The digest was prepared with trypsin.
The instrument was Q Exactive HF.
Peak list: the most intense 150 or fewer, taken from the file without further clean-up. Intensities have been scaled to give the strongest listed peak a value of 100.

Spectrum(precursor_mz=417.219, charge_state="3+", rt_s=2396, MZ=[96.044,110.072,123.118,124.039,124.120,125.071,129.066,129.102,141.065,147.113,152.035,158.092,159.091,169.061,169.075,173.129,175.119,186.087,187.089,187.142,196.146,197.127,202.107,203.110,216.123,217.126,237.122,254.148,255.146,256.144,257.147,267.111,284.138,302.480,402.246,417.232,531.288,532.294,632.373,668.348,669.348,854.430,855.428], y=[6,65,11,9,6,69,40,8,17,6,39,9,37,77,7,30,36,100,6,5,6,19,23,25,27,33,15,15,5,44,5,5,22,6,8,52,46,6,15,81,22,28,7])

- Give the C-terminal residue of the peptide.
  The residue is arginine (R).

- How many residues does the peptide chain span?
  A total of 10 residues.

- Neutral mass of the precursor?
  Taking the proton mass 1.00728 off the m/z and then multiplying by 3 gives 1248.635 Da.

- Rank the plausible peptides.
  GQIPWHENIR [very high]

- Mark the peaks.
  imm(H) 110.072, a2 158.092, imm(W) 159.091, b2-17 169.061, y1 175.119, b2 186.087, b2 M+1 187.089, PW-28 internal 256.144, PW-28 internal M+1 257.147, HE internal 267.111, PW internal 284.138, y3 402.246, y4 531.288, y4 M+1 532.294, y5 668.348, y5 M+1 669.348, y6 854.430, y6 M+1 855.428

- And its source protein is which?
  Cytochrome bc1 complex cytochrome b subunit (DC432_02360, A0A2T7WW73, Microbacterium testaceum), residues 520 to 529.